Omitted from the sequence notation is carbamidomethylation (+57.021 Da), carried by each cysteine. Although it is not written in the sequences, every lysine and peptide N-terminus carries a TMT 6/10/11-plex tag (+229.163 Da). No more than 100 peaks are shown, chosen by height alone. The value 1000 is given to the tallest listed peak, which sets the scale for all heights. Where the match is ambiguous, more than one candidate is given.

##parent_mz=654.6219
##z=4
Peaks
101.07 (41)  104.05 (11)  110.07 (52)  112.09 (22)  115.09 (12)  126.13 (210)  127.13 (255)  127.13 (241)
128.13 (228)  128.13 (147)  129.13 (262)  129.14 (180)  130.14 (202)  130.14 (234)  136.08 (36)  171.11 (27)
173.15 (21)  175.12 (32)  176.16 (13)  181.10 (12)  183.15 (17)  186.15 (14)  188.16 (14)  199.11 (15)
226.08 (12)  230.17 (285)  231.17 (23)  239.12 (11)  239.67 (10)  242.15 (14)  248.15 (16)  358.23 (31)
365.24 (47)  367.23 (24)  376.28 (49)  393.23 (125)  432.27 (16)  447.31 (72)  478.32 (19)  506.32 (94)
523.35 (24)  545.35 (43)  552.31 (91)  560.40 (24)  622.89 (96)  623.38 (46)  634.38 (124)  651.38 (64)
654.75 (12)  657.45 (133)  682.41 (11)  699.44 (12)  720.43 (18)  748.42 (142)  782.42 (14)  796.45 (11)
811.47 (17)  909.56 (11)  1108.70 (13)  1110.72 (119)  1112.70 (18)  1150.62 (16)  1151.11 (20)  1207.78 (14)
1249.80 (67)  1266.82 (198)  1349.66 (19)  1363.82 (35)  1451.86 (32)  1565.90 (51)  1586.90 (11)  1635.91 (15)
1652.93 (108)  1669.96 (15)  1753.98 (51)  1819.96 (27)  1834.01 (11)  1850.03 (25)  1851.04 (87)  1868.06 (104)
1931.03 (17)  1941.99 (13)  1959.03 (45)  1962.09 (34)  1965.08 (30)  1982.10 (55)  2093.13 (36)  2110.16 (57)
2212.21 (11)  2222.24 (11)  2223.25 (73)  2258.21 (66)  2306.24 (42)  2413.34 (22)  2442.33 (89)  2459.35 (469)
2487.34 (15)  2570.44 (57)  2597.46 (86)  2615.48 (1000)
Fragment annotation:
  376.28 y_1 +K
  447.31 y_2 +A
  560.40 y_3 +L
  657.45 y_4 +P
  1110.72 y_8
  1266.82 y_9 +R
  1669.96 y_13
  1868.06 y_15 +PT
  1982.10 y_16 +N
  2110.16 y_17 +Q
  2223.25 y_18 +I
  393.23 b_1 +Y
  506.32 b_2 +I
  634.38 b_3 +Q
  748.42 b_4 +N
  1349.66 b_10
  1959.03 b_15
  1249.80 y_9-NH3
  1451.86 y_11-NH3
  1565.90 y_12-NH3
  1652.93 y_13-NH3
  1753.98 y_14-NH3
  1850.03 y_15-H2O
  1851.04 y_15-NH3
  1965.08 y_16-NH3
  2093.13 y_17-NH3
  1941.99 b_15-NH3
  365.24 a_1
  478.32 a_2
  720.43 a_4
  1931.03 a_15
  2615.48 prec
  101.07 imm(Q)
  112.09 imm(R-NH3)
  136.08 imm(Y)
  230.17 intact tag
  126.13 tag reporter
  127.13 tag reporter
  127.13 tag reporter
  128.13 tag reporter
  128.13 tag reporter
  129.13 tag reporter
  129.14 tag reporter
  130.14 tag reporter
  130.14 tag reporter
  231.17 intact tag 13C
Ranking:
1. YIQNPTSNSDRPVTRPLAK (0.99)
Mods: only the fixed ones
Calculated monoisotopic mass: 2614.4597 Da
Mass error: -0.5 ppm
Matched intensity: 74%
Backbone bonds with an ion: 11 of 18
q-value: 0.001
Protein: Shugoshin 1 (SGO1, Q5FBB7)
Location: 388-406
Residues whose order the peaks leave open: P5-T6, S7-D10, P12-R15

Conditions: The sample was taken from Homo sapiens. The sample: strain: iPSC line with NKX2-1 GFP and SFTPC tdTomato reporters; material: iPSC-derived alveolar epithelial type 2 cells; genotype: doxycycline-inducible KRAS G12D in AAVS1; extract: whole proteome; tmt mix: doxycycline vs vehicle. Cleavage enzyme: trypsin. The data come from Q Exactive HF-X. Fragment peaks have been charge-reduced to 1+ wherever their charge could be determined.